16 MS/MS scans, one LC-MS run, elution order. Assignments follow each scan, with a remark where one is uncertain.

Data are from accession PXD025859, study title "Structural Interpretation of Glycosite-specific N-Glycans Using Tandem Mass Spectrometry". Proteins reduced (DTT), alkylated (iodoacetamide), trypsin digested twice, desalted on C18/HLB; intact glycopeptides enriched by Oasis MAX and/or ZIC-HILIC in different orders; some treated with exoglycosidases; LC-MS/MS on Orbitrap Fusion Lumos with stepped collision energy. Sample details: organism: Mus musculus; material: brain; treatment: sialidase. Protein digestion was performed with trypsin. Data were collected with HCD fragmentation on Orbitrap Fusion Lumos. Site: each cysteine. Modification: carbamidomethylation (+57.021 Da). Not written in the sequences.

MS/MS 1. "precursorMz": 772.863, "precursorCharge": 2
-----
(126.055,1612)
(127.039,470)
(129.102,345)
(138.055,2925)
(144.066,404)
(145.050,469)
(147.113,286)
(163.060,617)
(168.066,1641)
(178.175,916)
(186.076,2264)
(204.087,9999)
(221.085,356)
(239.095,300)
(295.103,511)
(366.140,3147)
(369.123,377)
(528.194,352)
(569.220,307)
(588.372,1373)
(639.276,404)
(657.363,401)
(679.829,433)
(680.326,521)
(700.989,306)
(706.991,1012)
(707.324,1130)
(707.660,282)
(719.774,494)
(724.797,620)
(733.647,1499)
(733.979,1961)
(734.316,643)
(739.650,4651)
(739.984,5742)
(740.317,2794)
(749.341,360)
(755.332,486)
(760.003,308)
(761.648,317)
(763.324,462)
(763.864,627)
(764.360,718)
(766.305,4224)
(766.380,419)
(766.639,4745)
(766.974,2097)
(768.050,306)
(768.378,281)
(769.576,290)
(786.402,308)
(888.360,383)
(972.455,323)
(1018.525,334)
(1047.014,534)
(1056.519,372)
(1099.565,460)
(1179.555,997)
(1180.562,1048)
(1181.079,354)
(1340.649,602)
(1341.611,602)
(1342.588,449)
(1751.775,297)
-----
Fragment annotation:
147.113  y1 +K
657.363  y6
786.402  y7 +E
679.829  y12++
888.360  b8
129.102  y1-H2O
1340.649  y12-H2O
1341.611  y12-NH3
680.326  y12++ isotope
Assignment: GEGEEEKEPENLGK (35%)

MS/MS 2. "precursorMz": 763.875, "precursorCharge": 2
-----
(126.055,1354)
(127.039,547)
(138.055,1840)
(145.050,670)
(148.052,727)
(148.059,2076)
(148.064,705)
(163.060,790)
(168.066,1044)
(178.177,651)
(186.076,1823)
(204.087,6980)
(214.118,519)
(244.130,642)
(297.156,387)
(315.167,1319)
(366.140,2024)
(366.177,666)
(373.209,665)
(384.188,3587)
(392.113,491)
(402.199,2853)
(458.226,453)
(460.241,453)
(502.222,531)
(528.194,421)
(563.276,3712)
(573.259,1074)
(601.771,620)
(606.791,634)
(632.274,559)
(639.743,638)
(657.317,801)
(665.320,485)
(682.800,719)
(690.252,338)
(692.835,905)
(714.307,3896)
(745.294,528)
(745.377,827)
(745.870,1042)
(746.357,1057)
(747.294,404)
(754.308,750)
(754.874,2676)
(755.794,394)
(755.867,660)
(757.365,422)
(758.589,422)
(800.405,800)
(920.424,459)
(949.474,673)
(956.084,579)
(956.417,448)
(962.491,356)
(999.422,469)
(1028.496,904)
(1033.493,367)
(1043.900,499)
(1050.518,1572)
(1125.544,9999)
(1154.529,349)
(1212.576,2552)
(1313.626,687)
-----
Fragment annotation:
373.209  y3 +PEK
460.241  y4 +S
1028.496  y10
1125.544  y11 +P
563.276  y11++
1212.576  y12 +S
606.791  y12++
1313.626  y13 +T
657.317  y13++
692.835  y14++ +A
214.118  b3 +AAA
315.167  b4 +T
402.199  b5 +S
1154.529  b13
297.156  b4-H2O
384.188  b5-H2O
754.874  precursor-H2O++
244.130  internal AAT
Assignment: AAATSPPAEEAASPEK (90%)

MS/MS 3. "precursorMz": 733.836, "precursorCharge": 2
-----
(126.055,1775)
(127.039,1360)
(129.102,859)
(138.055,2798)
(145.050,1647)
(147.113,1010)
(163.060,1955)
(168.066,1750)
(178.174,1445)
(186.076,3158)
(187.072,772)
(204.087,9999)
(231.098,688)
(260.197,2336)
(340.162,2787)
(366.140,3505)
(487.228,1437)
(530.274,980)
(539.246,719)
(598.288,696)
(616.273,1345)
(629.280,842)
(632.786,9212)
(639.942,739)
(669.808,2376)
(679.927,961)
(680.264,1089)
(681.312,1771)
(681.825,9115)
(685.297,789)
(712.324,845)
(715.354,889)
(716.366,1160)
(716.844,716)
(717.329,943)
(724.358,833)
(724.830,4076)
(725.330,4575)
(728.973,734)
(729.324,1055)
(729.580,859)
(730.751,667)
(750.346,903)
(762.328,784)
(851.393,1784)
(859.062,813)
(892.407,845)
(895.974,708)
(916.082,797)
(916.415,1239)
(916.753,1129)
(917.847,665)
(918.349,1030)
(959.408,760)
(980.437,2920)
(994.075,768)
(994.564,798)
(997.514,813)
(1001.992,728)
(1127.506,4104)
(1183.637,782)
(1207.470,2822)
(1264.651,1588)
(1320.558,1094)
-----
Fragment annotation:
147.113  y1 +K
260.197  y2 +I
750.346  y6
851.393  y7 +T
980.437  y8 +E
1127.506  y9 +F
632.786  y10++ +H
340.162  b3 +TTH
487.228  b4 +F
616.273  b5 +E
1207.470  b10
1320.558  b11 +I
129.102  y1-H2O
724.830  precursor-H2O++
725.330  precursor-H2O++ isotope
Assignment: TTHFETTCNDIK (99%)

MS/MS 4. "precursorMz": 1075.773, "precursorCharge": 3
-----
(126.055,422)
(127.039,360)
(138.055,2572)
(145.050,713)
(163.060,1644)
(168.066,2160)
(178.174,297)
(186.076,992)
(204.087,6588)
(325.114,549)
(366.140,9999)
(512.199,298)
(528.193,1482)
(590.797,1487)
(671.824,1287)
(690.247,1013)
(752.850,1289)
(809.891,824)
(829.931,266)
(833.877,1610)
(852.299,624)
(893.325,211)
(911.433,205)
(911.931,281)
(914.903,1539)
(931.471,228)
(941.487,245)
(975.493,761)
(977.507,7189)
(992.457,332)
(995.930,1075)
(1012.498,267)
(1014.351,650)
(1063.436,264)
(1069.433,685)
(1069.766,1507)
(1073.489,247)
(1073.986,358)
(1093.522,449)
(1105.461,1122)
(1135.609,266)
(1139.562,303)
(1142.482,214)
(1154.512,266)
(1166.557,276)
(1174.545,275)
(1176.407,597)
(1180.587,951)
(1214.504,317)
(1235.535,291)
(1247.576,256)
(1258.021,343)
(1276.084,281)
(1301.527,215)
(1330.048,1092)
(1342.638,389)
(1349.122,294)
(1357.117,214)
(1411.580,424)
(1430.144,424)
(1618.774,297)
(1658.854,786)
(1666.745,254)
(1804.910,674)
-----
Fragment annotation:
1142.482  y24++
1214.504  y26++ +GS
1258.021  y27++ +S
1301.527  y28++ +S
1330.048  y29++ +G
1411.580  y30++ +Y
1069.433  precursor-H2O+++
1069.766  precursor-NH3+++
Assignment: SGGNSYGSSGSSSYNTGSHGGYGTGSGGSSSYQ(deam)GK at M+1 (35%) / SGGN(deam)SYGSSGSSSYN(deam)TGSHGGYGTGSGGSSSYQGK (20%)

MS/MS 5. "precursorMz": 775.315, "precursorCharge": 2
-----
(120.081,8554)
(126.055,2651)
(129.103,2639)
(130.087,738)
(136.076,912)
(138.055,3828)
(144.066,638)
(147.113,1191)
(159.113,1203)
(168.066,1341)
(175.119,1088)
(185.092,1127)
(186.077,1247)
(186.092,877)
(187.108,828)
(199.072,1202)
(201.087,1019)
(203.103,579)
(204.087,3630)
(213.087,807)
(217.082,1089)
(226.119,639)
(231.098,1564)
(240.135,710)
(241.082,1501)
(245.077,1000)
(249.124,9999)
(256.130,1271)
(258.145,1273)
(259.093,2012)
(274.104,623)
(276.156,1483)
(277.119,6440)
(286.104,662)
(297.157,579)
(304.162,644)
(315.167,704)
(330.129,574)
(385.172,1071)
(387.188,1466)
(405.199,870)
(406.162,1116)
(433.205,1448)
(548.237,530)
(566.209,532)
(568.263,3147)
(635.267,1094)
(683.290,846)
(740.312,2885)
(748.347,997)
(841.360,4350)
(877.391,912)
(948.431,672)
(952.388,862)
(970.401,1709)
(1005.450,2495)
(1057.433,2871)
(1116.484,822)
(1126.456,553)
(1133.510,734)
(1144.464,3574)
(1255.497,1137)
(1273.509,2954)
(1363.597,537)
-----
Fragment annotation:
147.113  y1 +K
276.156  y2 +E
405.199  y3 +E
568.263  y4 +Y
683.290  y5 +D
740.312  y6 +G
841.360  y7 +T
970.401  y8 +E
1057.433  y9 +S
1144.464  y10 +S
1273.509  y11 +E
277.119  b2 +FE
406.162  b3 +E
129.103  y1-H2O
130.087  y1-NH3
258.145  y2-H2O
387.188  y3-H2O
952.388  y8-H2O
1126.456  y10-H2O
1255.497  y11-H2O
249.124  a2
199.072  internal ES-H2O
203.103  internal ET-CO
213.087  internal ET-H2O
217.082  internal ES
231.098  internal ET
241.082  internal EE-H2O
259.093  internal EE
274.104  internal TGD
120.081  immonium F
136.076  immonium Y
Assignment: FEESSETGDYEEK (99%)

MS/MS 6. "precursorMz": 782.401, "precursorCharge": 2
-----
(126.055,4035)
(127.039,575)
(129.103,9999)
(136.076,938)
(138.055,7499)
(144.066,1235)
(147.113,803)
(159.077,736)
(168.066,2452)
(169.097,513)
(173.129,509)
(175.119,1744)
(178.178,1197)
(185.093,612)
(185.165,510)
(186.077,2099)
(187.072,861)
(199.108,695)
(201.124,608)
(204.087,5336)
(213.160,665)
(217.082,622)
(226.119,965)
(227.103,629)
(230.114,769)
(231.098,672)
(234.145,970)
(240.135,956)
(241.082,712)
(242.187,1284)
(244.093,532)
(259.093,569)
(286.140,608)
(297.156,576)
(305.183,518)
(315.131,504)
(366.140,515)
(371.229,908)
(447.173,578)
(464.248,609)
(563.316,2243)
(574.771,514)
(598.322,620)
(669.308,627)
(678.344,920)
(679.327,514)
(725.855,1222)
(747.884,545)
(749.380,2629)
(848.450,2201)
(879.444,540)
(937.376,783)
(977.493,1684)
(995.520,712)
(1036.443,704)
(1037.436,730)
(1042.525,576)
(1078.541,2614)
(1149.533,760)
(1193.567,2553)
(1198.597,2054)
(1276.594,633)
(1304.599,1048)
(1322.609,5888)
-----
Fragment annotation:
175.119  y1 +R
464.248  y4 +TTS
563.316  y5 +V
678.344  y6 +D
749.380  y7 +A
848.450  y8 +V
977.493  y9 +Q(deam)
1078.541  y10 +T
1193.567  y11 +D
1322.609  y12 +E
725.855  y13++ +K
242.187  b2 +LK
371.229  b3 +E
1304.599  y12-H2O
286.140  internal VAD
Assignment: LKEDTQ(deam)VADVTTSR (99%)

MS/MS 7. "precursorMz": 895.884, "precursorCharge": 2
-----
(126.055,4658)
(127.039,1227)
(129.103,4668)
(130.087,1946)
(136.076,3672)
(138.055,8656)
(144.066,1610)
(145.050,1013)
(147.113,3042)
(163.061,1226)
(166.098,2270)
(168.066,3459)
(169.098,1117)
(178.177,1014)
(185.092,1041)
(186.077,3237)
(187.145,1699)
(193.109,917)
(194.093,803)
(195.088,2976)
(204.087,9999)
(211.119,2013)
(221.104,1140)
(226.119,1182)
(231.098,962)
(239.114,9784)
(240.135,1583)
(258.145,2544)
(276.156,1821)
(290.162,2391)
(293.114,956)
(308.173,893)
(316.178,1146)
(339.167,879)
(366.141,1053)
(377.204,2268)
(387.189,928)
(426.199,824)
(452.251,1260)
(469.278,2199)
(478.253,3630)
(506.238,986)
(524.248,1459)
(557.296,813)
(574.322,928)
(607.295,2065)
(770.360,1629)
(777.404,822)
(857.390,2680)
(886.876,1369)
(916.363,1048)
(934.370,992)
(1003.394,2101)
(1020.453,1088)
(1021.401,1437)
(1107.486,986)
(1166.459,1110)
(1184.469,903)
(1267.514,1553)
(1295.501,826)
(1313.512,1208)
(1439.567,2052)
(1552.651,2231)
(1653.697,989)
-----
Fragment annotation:
147.113  y1 +K
276.156  y2 +E
377.204  y3 +T
478.253  y4 +T
607.295  y5 +E
770.360  y6 +Y
857.390  y7 +S
1020.453  y8 +Y
1107.486  y9 +S
1267.514  y10 +C
1439.567  y12 +GD
1552.651  y13 +L
1653.697  y14 +T
239.114  b2 +HT
524.248  b5 +LGD
934.370  b8 +CSY
1021.401  b9 +S
1184.469  b10 +Y
1313.512  b11 +E
129.103  y1-H2O
130.087  y1-NH3
258.145  y2-H2O
221.104  b2-H2O
506.238  b5-H2O
916.363  b8-H2O
1003.394  b9-H2O
1166.459  b10-H2O
1295.501  b11-H2O
211.119  a2
886.876  precursor-H2O++
231.098  internal ET
293.114  internal YE
387.189  internal TLGD
136.076  immonium Y
Assignment: HTLGDCSYSYETTEK (99%)

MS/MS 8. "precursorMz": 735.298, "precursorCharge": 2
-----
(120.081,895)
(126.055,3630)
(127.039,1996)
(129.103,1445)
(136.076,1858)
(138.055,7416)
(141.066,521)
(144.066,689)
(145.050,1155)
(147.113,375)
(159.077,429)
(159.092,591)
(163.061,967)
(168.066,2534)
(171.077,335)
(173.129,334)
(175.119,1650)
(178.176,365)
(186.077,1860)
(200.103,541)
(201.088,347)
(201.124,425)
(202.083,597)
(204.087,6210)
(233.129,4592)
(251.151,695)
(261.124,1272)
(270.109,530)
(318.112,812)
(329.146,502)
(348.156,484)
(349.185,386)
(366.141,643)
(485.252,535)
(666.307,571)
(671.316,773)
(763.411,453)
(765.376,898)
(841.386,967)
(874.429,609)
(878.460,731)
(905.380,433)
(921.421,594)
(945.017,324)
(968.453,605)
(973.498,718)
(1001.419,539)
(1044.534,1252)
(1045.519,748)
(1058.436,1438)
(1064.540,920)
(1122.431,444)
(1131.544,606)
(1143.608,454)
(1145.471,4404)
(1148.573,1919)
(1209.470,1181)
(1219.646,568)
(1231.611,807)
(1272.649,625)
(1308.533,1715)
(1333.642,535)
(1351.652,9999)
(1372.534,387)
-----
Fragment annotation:
175.119  y1 +R
485.252  y3 +YF
671.316  y5 +GE
905.380  y7 +SM(ox)
1122.431  y9 +GC
1209.470  y10 +S
1372.534  y11 +Y
261.124  b2 +PY
348.156  b3 +S
841.386  y7-CH4SO
1001.419  y8-CH4SO
1058.436  y9-CH4SO
1145.471  y10-CH4SO
1308.533  y11-CH4SO
233.129  a2
120.081  immonium F
136.076  immonium Y
Assignment: PYSGCSM(ox)GEYFR (90%)

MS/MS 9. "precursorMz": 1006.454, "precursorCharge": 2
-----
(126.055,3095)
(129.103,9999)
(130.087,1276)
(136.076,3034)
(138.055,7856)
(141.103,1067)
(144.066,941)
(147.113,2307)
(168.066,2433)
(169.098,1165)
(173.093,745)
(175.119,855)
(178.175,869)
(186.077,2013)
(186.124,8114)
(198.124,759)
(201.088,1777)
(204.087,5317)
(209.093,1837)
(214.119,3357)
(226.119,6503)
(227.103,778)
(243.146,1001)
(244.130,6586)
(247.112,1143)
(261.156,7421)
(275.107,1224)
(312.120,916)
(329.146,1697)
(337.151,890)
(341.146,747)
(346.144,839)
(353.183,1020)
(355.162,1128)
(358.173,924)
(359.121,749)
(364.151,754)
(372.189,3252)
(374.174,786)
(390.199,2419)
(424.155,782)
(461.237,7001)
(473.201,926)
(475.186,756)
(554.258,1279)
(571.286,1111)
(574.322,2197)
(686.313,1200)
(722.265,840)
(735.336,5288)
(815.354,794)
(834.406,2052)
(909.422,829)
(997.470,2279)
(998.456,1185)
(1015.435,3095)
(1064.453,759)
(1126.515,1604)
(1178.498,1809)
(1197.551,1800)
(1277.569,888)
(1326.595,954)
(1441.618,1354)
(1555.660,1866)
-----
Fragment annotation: none made
Assignment: unassigned

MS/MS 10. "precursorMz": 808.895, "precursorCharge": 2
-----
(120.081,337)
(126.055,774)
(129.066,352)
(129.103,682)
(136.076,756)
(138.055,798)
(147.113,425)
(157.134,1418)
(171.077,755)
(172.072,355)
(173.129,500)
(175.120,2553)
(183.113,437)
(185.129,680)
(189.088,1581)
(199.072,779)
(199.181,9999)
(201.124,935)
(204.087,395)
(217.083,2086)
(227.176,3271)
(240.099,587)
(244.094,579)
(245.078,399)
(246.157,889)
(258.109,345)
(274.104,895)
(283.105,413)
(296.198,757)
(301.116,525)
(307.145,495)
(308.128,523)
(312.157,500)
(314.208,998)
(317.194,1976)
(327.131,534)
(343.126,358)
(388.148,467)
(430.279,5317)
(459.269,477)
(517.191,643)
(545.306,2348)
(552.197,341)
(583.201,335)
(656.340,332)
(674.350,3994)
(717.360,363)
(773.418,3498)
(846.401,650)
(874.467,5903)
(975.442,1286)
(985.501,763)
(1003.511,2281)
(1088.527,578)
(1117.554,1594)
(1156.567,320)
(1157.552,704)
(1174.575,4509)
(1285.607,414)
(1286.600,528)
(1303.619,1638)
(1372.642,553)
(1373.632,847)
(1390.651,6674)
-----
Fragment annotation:
175.120  y1 +R
459.269  y4 +GLN
717.360  y6 +EE
846.401  y7 +Q(deam)
975.442  y8 +E
1088.527  y9 +I
1303.619  y11 +QS
185.129  b2 +AI
1157.552  y10-H2O
1285.607  y11-H2O
1286.600  y11-NH3
157.134  a2
Assignment: AIEQSIEQ(deam)EEGLNR (90%)

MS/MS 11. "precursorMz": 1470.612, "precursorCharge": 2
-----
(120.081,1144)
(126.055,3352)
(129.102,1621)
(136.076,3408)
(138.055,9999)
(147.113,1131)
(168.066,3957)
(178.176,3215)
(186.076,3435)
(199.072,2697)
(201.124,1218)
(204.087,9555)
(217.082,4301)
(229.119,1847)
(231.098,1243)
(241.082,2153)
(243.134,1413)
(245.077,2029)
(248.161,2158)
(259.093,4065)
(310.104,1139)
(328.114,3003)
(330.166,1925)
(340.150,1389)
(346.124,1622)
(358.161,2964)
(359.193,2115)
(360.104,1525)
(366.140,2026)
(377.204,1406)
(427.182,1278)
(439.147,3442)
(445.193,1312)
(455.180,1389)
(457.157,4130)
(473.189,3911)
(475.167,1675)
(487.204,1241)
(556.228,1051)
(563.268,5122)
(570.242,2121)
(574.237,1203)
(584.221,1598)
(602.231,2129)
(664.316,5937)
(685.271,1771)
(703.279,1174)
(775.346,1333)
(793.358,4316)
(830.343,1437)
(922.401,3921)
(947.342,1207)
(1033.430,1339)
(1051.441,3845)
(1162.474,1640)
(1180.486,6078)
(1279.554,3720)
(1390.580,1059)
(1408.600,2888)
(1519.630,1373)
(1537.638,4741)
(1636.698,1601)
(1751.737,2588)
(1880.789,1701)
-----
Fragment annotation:
147.113  y1 +K
248.161  y2 +T
377.204  y3 +E
563.268  y5 +GE
664.316  y6 +T
793.358  y7 +E
922.401  y8 +E
1051.441  y9 +E
1180.486  y10 +E
1279.554  y11 +V
1408.600  y12 +E
1537.638  y13 +E
1636.698  y14 +V
1751.737  y15 +D
1880.789  y16 +E
259.093  b2 +EQ(deam)
346.124  b3 +S
475.167  b4 +E
703.279  b6 +LD
947.342  b8 +Q(deam)D
129.102  y1-H2O
359.193  y3-H2O
775.346  y7-H2O
1033.430  y9-H2O
1162.474  y10-H2O
1390.580  y12-H2O
1519.630  y13-H2O
241.082  b2-H2O
328.114  b3-H2O
457.157  b4-H2O
570.242  b5-H2O
685.271  b6-H2O
231.098  a2
199.072  internal Q(deam)S-H2O
201.124  internal LD-CO
217.082  internal Q(deam)S
229.119  internal LD
243.134  internal EL
245.077  internal DQ(deam)
330.166  internal SEL
340.150  internal ELD-H2O
358.161  internal ELD
360.104  internal DQ(deam)D
445.193  internal SELD
473.189  internal LDQ(deam)D
487.204  internal ELDQ(deam)
Assignment: EQ(deam)SELDQ(deam)DLEDVEEVEEEETGEETK (90%)

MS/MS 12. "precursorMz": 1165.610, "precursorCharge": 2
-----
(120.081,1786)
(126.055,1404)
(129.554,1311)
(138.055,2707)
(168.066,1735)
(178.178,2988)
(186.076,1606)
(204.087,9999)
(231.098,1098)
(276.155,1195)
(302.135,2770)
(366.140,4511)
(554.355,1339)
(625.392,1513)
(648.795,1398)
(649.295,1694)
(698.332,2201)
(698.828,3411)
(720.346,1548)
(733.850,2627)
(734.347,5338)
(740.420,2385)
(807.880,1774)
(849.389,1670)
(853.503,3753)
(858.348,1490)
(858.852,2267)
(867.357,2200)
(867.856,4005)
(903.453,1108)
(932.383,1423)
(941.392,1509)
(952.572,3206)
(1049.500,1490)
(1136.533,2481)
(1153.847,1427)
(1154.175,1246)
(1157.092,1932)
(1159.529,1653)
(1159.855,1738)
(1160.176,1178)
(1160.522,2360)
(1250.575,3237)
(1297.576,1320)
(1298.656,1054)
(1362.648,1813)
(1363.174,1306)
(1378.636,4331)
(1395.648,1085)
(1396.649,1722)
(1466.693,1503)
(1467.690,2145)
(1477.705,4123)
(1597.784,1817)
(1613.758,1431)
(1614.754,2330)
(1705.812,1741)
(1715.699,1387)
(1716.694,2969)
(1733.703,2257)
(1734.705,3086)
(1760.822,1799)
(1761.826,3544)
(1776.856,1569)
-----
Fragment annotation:
276.155  y2 +EK
720.346  y6
849.389  y7 +E
1049.500  y9 +SL
1136.533  y10 +S
1250.575  y11 +N
1378.636  y12 +Q
1477.705  y13 +V
1705.812  y15 +DI
1776.856  y16 +A
554.355  b5
625.392  b6 +A
740.420  b7 +D
853.503  b8 +I
952.572  b9 +V
1157.092  precursor-NH3++
Assignment: VVELLADIVQNSSLEDSQ(deam)IEK (90%)

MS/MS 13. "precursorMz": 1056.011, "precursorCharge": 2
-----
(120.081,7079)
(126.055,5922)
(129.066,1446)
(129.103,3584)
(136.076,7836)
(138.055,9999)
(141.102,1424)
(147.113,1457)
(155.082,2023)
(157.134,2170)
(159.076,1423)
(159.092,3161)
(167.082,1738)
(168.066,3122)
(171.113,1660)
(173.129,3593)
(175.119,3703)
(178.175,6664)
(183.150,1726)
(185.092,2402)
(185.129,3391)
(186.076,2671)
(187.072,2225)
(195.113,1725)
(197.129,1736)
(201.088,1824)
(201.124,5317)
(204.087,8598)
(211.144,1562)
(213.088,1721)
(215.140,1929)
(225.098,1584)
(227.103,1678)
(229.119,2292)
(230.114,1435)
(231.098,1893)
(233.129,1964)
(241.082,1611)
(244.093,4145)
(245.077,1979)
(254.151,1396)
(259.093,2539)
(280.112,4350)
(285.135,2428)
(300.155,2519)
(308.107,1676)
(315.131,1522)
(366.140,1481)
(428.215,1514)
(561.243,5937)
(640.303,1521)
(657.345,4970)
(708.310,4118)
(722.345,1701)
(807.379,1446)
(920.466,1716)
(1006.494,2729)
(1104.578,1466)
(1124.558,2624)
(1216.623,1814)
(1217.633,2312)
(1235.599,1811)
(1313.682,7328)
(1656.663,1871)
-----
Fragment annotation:
561.243  y6
708.310  y7 +F
807.379  y8 +V
920.466  y9 +L
1124.558  y11 +GF
185.129  b2 +LA
300.155  b3 +D
428.215  b4 +Q
157.134  a2
120.081  immonium F
Assignment: LADQCTGLQGFLVFHSFGGG (90%)

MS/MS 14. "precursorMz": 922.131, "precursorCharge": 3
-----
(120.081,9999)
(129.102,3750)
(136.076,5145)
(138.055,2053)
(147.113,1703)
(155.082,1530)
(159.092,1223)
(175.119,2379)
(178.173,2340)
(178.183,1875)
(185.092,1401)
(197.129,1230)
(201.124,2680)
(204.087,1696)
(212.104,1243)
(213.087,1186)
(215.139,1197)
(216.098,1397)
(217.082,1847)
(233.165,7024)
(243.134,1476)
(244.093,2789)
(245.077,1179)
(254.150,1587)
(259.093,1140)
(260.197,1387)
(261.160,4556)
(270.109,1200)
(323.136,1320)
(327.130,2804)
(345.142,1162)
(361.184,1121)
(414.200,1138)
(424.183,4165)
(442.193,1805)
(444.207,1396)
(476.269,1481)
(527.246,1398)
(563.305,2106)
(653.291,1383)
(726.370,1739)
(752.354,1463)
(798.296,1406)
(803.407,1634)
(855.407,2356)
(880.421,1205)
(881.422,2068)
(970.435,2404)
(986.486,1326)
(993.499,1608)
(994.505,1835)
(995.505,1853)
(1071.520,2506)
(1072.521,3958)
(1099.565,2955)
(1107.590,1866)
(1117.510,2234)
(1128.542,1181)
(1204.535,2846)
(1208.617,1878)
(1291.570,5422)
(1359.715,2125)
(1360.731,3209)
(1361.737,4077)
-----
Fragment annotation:
147.113  y1 +K
260.197  y2 +L
476.269  y4 +SE
563.305  y5 +S
726.370  y6 +Y
855.407  y7 +E
970.435  y8 +D
1117.510  y9 +F
1204.535  y10 +S
1291.570  y11 +S
261.160  b2 +FL
1359.715  b12
129.102  y1-H2O
233.165  a2
444.207  internal ESVQ
120.081  immonium F
136.076  immonium Y
Assignment: FLLEKLGESVQDLSSFDEYSSELK at M+1 (99%)

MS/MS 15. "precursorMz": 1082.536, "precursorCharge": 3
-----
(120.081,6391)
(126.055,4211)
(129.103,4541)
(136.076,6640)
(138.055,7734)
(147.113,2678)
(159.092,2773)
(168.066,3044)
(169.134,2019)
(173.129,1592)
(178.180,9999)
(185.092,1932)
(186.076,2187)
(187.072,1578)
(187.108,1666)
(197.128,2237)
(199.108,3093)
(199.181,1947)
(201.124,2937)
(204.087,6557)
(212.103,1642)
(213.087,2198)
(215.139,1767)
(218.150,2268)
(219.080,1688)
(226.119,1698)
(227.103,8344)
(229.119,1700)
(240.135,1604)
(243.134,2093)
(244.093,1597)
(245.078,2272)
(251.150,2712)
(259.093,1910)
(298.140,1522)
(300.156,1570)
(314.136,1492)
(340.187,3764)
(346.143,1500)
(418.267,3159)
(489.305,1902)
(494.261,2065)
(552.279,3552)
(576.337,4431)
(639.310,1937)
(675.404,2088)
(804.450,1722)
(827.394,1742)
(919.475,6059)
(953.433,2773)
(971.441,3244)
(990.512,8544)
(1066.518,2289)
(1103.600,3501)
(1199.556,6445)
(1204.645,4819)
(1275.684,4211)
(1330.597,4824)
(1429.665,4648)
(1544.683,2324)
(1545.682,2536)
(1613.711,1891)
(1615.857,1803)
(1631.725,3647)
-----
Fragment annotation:
147.113  y1 +K
218.150  y2 +A
418.267  y4 +SL
489.305  y5 +A
576.337  y6 +S
675.404  y7 +V
804.450  y8 +E
919.475  y9 +D
990.512  y10 +A
1103.600  y11 +L
1204.645  y12 +T
1275.684  y13 +A
251.150  b2 +HL
552.279  b5 +SN(deam)V
639.310  b6 +S
827.394  b8 +ST
971.441  b10 +GS
1199.556  b12 +ID
1330.597  b13 +M
1429.665  b14 +V
1544.683  b15 +D
1631.725  b16 +S
129.103  y1-H2O
201.124  y2-NH3
953.433  b10-H2O
1066.518  b11-H2O
1613.711  b16-H2O
185.092  internal SP
187.072  internal AD
187.108  internal VS
197.128  internal TL-H2O
215.139  internal TL
226.119  internal PQ
229.119  internal ID
245.078  internal DE
300.156  internal LAD
346.143  internal DMV
1545.682  b15 isotope
Assignment: HLSN(deam)VSSTGSIDMVDSPQLATLADEVSASLAK at M+1 (50%) / HLSN(deam)VSSTGSIDMVDSPQ(deam)LATLADEVSASLAK (35%)

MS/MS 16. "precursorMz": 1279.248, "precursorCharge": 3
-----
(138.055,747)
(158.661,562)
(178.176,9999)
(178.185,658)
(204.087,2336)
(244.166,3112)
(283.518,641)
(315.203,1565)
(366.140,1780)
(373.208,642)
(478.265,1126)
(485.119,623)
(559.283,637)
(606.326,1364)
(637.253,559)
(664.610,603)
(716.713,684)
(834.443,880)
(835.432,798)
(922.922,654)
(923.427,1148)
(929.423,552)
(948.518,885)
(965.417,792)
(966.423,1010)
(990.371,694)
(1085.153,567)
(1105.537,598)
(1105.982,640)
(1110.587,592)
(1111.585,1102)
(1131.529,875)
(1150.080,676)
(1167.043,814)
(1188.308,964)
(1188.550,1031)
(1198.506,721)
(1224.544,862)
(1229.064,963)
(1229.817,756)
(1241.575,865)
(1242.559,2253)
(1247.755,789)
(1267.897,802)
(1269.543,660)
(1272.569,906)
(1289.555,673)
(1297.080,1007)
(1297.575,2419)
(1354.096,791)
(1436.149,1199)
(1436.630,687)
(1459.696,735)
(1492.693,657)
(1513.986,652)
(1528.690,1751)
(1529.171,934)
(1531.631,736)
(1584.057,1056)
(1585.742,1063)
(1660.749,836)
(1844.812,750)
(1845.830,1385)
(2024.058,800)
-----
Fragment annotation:
244.166  y2 +PK
315.203  y3 +A
478.265  y4 +Y
606.326  y5 +Q
834.443  y7 +EV
1110.587  y9 +YL
1111.585  y9 isotope
Assignment: SIQ(deam)YTDAGEYVCTASNTIGQDSQSM(ox)YLEVQYAPK at M+1 (50%)